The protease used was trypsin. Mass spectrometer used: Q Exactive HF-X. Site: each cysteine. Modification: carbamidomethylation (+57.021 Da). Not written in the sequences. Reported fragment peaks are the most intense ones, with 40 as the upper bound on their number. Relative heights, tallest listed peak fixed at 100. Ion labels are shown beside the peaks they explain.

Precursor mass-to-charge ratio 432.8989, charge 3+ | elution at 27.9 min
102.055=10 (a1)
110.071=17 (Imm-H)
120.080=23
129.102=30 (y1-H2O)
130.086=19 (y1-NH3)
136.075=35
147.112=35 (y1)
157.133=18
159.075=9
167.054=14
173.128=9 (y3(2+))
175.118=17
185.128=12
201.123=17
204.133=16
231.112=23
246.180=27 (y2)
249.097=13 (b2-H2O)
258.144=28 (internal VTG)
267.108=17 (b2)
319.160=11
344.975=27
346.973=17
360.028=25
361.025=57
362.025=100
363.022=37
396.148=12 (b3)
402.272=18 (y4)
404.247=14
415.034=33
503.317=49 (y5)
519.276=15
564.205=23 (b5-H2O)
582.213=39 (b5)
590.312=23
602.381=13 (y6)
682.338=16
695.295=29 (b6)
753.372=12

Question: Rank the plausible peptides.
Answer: EHEGEIVTGVVK
Confidence in the match: 0.99

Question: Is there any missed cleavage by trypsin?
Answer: Zero missed sites.

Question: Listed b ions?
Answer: b2, b3, b5 and b6.